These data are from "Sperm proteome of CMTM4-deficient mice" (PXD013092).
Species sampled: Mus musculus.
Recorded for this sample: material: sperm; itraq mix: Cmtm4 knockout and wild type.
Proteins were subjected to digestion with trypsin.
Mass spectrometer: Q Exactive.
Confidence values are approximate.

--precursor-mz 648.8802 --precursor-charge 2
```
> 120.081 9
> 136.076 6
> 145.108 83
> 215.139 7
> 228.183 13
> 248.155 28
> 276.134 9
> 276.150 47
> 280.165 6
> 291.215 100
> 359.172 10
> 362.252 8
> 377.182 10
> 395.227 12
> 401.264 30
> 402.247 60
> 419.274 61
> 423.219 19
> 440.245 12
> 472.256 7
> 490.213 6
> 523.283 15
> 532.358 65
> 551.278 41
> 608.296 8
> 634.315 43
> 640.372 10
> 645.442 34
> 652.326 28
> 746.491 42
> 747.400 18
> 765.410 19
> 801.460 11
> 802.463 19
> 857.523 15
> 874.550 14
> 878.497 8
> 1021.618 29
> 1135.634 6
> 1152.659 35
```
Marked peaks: y1 291.22, y2 419.27, y3 532.36, y4 645.44, y5 746.49, y6 874.55, y7 1021.62, b1 276.15, b2 423.22, b3 551.28, b4 652.33, b5 765.41, b6 878.50, y2-H2O 401.26, y2-NH3 402.25, y6-NH3 857.52, b4-H2O 634.32, b5-H2O 747.40, a1 248.16, a2 395.23, a3 523.28, p-NH3++ 640.37, internal TL 215.14, internal FQ 276.13, internal FQT-H2O 359.17, internal FQT 377.18, immonium F 120.08, tag ion 145.11
Top hit: (itraq4)-MFQTLIQK(itraq4)
Estimated probability: 99%
Other candidates: n/a
Modified residues: an iTRAQ 4-plex tag on the N-terminus and an iTRAQ 4-plex tag on K8
Molecular formula: C54[13C]6H101N13[15N]2O14S
Calculated monoisotopic mass: 1295.7515 Da
Precursor error: -4.4 ppm
Intensity explained: 86%
Cleavages seen: 7 of 7
Organism: Mus musculus
Residues the ladder does not order: none